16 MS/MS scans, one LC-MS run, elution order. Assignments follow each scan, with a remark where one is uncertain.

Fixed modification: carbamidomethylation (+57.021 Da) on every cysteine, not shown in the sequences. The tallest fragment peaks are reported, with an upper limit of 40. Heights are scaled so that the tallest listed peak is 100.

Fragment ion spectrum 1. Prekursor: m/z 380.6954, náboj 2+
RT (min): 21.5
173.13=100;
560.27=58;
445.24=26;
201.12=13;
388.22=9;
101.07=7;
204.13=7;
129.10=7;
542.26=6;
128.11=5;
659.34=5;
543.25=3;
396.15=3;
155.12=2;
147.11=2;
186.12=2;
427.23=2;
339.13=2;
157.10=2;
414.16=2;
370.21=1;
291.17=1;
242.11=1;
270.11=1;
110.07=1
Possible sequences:
1. TVDGPSGK, 0.99
Modified residues: none; Error: -0.0 ppm; Matched intensity: 90%; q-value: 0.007
Matched peaks:
173.13=100 <a2>;
560.27=58 <y6>;
445.24=26 <y5>;
201.12=13 <b2>;
388.22=9 <y4>;
101.07=7 <?>;
204.13=7 <y2>;
129.10=7 <y1-H2O>;
542.26=6 <y6-H2O>;
128.11=5 <?>;
659.34=5 <y7>;
543.25=3 <?>;
396.15=3 <?>;
155.12=2 <?>;
147.11=2 <y1>;
186.12=2 <y2-H2O>;
427.23=2 <y5-H2O>;
339.13=2 <?>;
157.10=2 <?>;
414.16=2 <?>;
370.21=1 <y4-H2O>;
291.17=1 <y3>;
242.11=1 <internal-GPS>;
270.11=1 <internal-DGP>;
110.07=1 <?>

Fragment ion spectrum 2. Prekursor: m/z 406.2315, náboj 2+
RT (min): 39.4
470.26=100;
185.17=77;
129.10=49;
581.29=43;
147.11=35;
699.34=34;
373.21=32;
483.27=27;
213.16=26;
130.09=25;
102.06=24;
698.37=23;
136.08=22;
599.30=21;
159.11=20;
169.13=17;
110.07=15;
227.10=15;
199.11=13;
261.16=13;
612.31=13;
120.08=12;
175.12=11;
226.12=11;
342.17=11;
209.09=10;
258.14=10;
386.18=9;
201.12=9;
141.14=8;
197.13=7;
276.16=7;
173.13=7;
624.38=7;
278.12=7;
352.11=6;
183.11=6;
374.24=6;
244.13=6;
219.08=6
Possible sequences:
1. IVEPPEK, 0.98
Modified residues: none; Error: -0.3 ppm; Matched intensity: 64%; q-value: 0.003
Matched peaks:
470.26=100 <y4>;
185.17=77 <a2>;
129.10=49 <y1-H2O>;
581.29=43 <y5-H2O>;
147.11=35 <y1>;
699.34=34 <?>;
373.21=32 <y3>;
483.27=27 <?>;
213.16=26 <b2>;
130.09=25 <y1-NH3>;
102.06=24 <E immonium>;
698.37=23 <y6>;
136.08=22 <?>;
599.30=21 <y5>;
159.11=20 <?>;
169.13=17 <?>;
110.07=15 <?>;
227.10=15 <internal-EP>;
199.11=13 <internal-EP-CO>;
261.16=13 <?>;
612.31=13 <?>;
120.08=12 <?>;
175.12=11 <?>;
226.12=11 <?>;
342.17=11 <?>;
209.09=10 <internal-EP-H2O>;
258.14=10 <y2-H2O>;
386.18=9 <?>;
201.12=9 <?>;
141.14=8 <?>;
197.13=7 <?>;
276.16=7 <y2>;
173.13=7 <?>;
624.38=7 <?>;
278.12=7 <?>;
352.11=6 <?>;
183.11=6 <?>;
374.24=6 <?>;
244.13=6 <?>;
219.08=6 <?>

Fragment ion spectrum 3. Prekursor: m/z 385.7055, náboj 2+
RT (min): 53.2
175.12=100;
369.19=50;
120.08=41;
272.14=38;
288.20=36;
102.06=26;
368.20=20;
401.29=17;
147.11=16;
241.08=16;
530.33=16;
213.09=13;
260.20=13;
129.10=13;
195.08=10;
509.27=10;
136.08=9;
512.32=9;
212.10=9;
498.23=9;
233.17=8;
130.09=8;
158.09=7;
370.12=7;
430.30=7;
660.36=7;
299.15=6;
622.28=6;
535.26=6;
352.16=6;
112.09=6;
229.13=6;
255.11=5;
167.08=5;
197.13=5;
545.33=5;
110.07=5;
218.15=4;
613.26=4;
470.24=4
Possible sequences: no reliable match

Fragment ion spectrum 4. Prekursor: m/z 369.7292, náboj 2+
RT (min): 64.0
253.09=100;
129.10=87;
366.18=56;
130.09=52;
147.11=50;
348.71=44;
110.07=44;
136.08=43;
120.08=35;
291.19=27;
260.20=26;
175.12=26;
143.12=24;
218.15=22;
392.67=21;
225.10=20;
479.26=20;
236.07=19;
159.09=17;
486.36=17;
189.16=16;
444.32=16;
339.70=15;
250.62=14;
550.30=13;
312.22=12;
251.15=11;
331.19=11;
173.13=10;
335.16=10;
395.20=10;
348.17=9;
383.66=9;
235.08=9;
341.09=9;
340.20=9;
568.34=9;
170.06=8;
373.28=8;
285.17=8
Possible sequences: not identified

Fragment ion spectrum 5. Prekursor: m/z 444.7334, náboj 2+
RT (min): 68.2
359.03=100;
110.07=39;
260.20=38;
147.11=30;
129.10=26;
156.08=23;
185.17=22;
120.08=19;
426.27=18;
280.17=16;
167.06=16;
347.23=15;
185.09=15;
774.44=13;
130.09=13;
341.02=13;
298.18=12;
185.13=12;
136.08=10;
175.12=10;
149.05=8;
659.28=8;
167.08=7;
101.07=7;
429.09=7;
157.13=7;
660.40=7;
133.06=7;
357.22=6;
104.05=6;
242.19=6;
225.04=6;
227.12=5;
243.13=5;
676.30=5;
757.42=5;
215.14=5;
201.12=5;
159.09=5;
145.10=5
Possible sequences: not identified

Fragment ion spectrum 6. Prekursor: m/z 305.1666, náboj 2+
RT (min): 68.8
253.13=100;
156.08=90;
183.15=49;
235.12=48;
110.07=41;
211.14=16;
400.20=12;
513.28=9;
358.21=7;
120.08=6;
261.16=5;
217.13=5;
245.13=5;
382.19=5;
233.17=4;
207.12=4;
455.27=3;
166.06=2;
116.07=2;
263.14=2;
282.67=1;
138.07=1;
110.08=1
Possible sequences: unassigned

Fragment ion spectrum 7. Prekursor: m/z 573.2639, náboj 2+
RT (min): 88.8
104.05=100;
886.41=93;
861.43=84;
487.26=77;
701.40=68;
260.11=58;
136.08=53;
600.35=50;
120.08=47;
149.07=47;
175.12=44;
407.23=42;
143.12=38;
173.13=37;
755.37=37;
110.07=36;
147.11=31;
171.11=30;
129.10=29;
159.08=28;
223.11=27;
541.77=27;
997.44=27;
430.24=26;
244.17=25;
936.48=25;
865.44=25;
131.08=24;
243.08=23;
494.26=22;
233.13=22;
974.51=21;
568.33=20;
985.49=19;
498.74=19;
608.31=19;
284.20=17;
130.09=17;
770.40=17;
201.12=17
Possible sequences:
1. MQMFNSPYK, 0.90
Modified residues: none; Error: +7.6 ppm; Matched intensity: 42%; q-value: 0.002
Matched peaks:
104.05=100 <M immonium>;
886.41=93 <y7>;
861.43=84 <?>;
487.26=77 <?>;
701.40=68 <?>;
260.11=58 <b2>;
136.08=53 <Y immonium>;
600.35=50 <?>;
120.08=47 <F immonium>;
149.07=47 <?>;
175.12=44 <?>;
407.23=42 <y3>;
143.12=38 <?>;
173.13=37 <?>;
755.37=37 <y6>;
110.07=36 <?>;
147.11=31 <y1>;
171.11=30 <?>;
129.10=29 <y1-H2O>;
159.08=28 <?>;
223.11=27 <?>;
541.77=27 <?>;
997.44=27 <y8-NH3>;
430.24=26 <?>;
244.17=25 <?>;
936.48=25 <?>;
865.44=25 <?>;
131.08=24 <?>;
243.08=23 <b2-NH3>;
494.26=22 <y4>;
233.13=22 <?>;
974.51=21 <?>;
568.33=20 <?>;
985.49=19 <?>;
498.74=19 <y8-H2O++>;
608.31=19 <y5>;
284.20=17 <?>;
130.09=17 <y1-NH3>;
770.40=17 <?>;
201.12=17 <?>

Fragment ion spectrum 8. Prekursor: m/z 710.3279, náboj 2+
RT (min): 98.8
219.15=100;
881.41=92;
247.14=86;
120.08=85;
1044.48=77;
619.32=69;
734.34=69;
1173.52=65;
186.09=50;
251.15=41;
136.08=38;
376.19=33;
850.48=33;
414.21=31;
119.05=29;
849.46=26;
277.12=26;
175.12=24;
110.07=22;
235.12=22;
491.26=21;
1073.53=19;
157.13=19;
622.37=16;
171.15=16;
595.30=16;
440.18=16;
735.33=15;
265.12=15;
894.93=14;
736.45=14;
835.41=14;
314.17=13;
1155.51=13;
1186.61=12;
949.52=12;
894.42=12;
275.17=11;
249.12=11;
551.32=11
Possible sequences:
1. VFEYFDGATSQR, 0.98
Modified residues: none; Error: -3.8 ppm; Matched intensity: 62%; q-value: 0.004
Matched peaks:
219.15=100 <a2>;
881.41=92 <y8>;
247.14=86 <b2>;
120.08=85 <F immonium>;
1044.48=77 <y9>;
619.32=69 <y6>;
734.34=69 <y7>;
1173.52=65 <y10>;
186.09=50 <?>;
251.15=41 <?>;
136.08=38 <Y immonium>;
376.19=33 <b3>;
850.48=33 <?>;
414.21=31 <?>;
119.05=29 <?>;
849.46=26 <?>;
277.12=26 <internal-FE>;
175.12=24 <y1>;
110.07=22 <?>;
235.12=22 <?>;
491.26=21 <y4>;
1073.53=19 <?>;
157.13=19 <?>;
622.37=16 <?>;
171.15=16 <?>;
595.30=16 <?>;
440.18=16 <internal-FEY>;
735.33=15 <?>;
265.12=15 <?>;
894.93=14 <?>;
736.45=14 <?>;
835.41=14 <?>;
314.17=13 <?>;
1155.51=13 <y10-H2O>;
1186.61=12 <?>;
949.52=12 <?>;
894.42=12 <?>;
275.17=11 <?>;
249.12=11 <?>;
551.32=11 <?>

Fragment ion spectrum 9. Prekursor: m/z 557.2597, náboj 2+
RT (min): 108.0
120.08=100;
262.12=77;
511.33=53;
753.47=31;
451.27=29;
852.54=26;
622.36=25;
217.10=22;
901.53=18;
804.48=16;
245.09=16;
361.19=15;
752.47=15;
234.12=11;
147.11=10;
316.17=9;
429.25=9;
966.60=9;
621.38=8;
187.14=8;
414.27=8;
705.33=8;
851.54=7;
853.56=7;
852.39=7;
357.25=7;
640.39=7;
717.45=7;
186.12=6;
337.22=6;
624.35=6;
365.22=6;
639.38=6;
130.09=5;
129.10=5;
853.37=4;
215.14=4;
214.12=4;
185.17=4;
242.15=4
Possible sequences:
1. FNFSEQWR, 0.35
Matched peaks:
120.08=100 <F immonium>;
262.12=77 <b2>;
511.33=53 <?>;
753.47=31 <?>;
451.27=29 <?>;
852.54=26 <?>;
622.36=25 <?>;
217.10=22 <?>;
901.53=18 <?>;
804.48=16 <?>;
245.09=16 <b2-NH3>;
361.19=15 <?>;
752.47=15 <?>;
234.12=11 <a2>;
147.11=10 <?>;
316.17=9 <?>;
429.25=9 <?>;
966.60=9 <?>;
621.38=8 <?>;
187.14=8 <?>;
414.27=8 <?>;
705.33=8 <y5>;
851.54=7 <?>;
853.56=7 <?>;
852.39=7 <y6>;
357.25=7 <?>;
640.39=7 <?>;
717.45=7 <?>;
186.12=6 <?>;
337.22=6 <?>;
624.35=6 <?>;
365.22=6 <?>;
639.38=6 <?>;
130.09=5 <?>;
129.10=5 <?>;
853.37=4 <?>;
215.14=4 <?>;
214.12=4 <?>;
185.17=4 <?>;
242.15=4 <?>
Another precursor seems to contribute: FNVIQPGPIK (2+, m/z 556.83): 147.11 (y1), 357.25 (y3), 361.19 (b3), 414.27 (y4), 511.33 (y5), 639.38 (y6), 752.47 (y7), 851.54 (y8)

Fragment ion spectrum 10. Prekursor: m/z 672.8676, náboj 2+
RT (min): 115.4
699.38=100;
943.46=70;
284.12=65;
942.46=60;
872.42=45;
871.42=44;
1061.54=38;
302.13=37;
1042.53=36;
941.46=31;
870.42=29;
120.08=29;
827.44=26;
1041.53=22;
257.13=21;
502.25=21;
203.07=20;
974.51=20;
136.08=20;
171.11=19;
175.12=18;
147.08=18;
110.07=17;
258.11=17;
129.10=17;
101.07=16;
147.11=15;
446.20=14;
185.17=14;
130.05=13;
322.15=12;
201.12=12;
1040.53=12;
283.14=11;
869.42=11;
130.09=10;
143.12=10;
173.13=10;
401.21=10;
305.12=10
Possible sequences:
1. IGISFQPAEVQR, 0.98
Modified residues: none; Error: +0.7 ppm; Matched intensity: 27%; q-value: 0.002
Matched peaks:
699.38=100 <y6>;
943.46=70 <?>;
284.12=65 <?>;
942.46=60 <?>;
872.42=45 <?>;
871.42=44 <?>;
1061.54=38 <y9>;
302.13=37 <?>;
1042.53=36 <?>;
941.46=31 <?>;
870.42=29 <?>;
120.08=29 <F immonium>;
827.44=26 <y7>;
1041.53=22 <?>;
257.13=21 <?>;
502.25=21 <?>;
203.07=20 <?>;
974.51=20 <y8>;
136.08=20 <?>;
171.11=19 <b2>;
175.12=18 <y1>;
147.08=18 <?>;
110.07=17 <?>;
258.11=17 <?>;
129.10=17 <?>;
101.07=16 <Q immonium>;
147.11=15 <?>;
446.20=14 <?>;
185.17=14 <?>;
130.05=13 <?>;
322.15=12 <?>;
201.12=12 <?>;
1040.53=12 <?>;
283.14=11 <?>;
869.42=11 <?>;
130.09=10 <?>;
143.12=10 <a2>;
173.13=10 <?>;
401.21=10 <?>;
305.12=10 <?>

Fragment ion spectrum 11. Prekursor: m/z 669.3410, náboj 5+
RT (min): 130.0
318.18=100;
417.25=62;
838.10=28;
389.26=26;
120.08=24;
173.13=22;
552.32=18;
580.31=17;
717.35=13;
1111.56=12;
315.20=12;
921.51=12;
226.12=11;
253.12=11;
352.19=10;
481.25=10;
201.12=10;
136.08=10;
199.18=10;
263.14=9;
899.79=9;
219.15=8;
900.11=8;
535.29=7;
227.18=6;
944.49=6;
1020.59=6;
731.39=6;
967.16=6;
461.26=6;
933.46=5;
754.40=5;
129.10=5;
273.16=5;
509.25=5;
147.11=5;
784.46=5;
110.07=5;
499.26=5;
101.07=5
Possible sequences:
1. GSVSLTTGQPVGHHTDSCSTLTVVHDLQLPAK, 0.90
Modified residues: only the fixed ones; Error: +0.4 ppm; Matched intensity: 24%; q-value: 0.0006
Matched peaks:
318.18=100 <?>;
417.25=62 <?>;
838.10=28 <y23+++>;
389.26=26 <?>;
120.08=24 <?>;
173.13=22 <?>;
552.32=18 <?>;
580.31=17 <?>;
717.35=13 <?>;
1111.56=12 <?>;
315.20=12 <y3>;
921.51=12 <y8>;
226.12=11 <b3-H2O>;
253.12=11 <?>;
352.19=10 <?>;
481.25=10 <?>;
201.12=10 <y2-NH3>;
136.08=10 <?>;
199.18=10 <?>;
263.14=9 <?>;
899.79=9 <y25+++>;
219.15=8 <?>;
900.11=8 <?>;
535.29=7 <?>;
227.18=6 <?>;
944.49=6 <?>;
1020.59=6 <y9>;
731.39=6 <?>;
967.16=6 <y27+++>;
461.26=6 <y8++>;
933.46=5 <y26+++>;
754.40=5 <?>;
129.10=5 <y1-H2O>;
273.16=5 <?>;
509.25=5 <?>;
147.11=5 <y1>;
784.46=5 <y7>;
110.07=5 <H immonium>;
499.26=5 <?>;
101.07=5 <Q immonium>

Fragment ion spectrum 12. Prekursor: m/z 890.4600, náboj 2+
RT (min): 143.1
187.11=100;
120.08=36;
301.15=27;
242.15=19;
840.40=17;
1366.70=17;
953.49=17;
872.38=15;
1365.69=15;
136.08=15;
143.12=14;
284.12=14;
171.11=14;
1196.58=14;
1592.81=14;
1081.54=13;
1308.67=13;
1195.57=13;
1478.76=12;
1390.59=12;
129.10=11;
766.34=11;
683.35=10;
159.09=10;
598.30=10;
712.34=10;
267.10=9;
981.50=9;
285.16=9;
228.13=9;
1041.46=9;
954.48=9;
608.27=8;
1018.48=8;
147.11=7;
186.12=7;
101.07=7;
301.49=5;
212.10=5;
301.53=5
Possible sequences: no confident match

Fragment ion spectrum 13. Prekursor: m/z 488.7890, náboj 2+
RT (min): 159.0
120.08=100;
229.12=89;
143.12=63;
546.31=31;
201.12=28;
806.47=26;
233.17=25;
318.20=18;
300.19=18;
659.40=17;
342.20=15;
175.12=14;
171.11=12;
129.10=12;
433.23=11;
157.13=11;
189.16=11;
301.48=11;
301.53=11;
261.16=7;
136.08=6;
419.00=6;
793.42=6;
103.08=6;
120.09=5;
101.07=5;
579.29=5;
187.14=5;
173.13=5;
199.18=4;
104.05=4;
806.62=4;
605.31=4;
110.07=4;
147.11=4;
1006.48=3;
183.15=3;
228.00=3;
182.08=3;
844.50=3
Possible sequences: no confident match

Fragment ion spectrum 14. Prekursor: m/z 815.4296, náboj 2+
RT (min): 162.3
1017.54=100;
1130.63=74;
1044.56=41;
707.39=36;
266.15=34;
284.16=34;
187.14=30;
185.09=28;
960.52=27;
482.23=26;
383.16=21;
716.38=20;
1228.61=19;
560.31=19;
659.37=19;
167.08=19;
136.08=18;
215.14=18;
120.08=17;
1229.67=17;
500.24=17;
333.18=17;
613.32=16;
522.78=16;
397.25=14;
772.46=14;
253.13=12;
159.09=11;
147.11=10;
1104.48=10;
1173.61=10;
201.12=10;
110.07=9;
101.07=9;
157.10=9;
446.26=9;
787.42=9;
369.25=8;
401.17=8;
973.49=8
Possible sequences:
1. TDPSVLGGMIVNIGEK, 0.99
Modified residues: none; Error: +0.2 ppm; Matched intensity: 65%; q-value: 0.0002
Matched peaks:
1017.54=100 <y10>;
1130.63=74 <y11>;
1044.56=41 <?>;
707.39=36 <y14++>;
266.15=34 <internal-PSV-H2O>;
284.16=34 <internal-PSV>;
187.14=30 <?>;
185.09=28 <internal-PS>;
960.52=27 <y9>;
482.23=26 <b5-H2O>;
383.16=21 <b4-H2O>;
716.38=20 <?>;
1228.61=19 <?>;
560.31=19 <y5>;
659.37=19 <y6>;
167.08=19 <internal-PS-H2O>;
136.08=18 <?>;
215.14=18 <?>;
120.08=17 <?>;
1229.67=17 <?>;
500.24=17 <b5>;
333.18=17 <y3>;
613.32=16 <b6>;
522.78=16 <?>;
397.25=14 <internal-PSVL>;
772.46=14 <y7>;
253.13=12 <?>;
159.09=11 <?>;
147.11=10 <y1>;
1104.48=10 <?>;
1173.61=10 <?>;
201.12=10 <?>;
110.07=9 <?>;
101.07=9 <?>;
157.10=9 <internal-PS-CO>;
446.26=9 <y4>;
787.42=9 <?>;
369.25=8 <?>;
401.17=8 <b4>;
973.49=8 <?>

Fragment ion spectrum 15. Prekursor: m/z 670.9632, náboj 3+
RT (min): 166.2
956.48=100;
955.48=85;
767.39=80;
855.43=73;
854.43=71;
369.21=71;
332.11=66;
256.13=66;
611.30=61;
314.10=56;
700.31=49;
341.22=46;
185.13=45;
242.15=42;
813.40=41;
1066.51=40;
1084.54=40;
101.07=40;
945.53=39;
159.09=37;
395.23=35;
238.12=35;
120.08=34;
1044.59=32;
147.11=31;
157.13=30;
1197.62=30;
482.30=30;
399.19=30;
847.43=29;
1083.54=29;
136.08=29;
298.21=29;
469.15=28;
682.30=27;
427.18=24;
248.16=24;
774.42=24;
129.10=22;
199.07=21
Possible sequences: not identified
Seems to contain ions of: ESDLPSAILQTSGVSEFTK (3+, m/z 670.34): 147.11 (y1), 248.16 (y2), 332.11 (b3), 395.23 (y3), 611.30 (y5), 700.31 (b7), 767.39 (y7), 813.40 (b8), 854.43 (y8), 955.48 (y9), 1083.54 (y10)

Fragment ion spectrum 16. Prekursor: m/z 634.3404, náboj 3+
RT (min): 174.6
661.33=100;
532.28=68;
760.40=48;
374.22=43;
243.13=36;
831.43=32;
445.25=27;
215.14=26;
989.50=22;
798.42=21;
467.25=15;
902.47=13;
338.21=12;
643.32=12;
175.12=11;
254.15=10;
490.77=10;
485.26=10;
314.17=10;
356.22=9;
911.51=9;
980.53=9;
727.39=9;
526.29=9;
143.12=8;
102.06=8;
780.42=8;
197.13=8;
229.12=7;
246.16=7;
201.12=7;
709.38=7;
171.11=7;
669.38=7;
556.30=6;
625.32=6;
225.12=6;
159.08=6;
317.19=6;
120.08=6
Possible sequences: unidentified

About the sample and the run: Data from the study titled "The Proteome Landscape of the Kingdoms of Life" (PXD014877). Conditions of this sample: organism: Gallus gallus; fraction: high-pH fraction 7. The peptides come from proteins digested with trypsin. Which instrument and fragmentation? Q Exactive and HCD.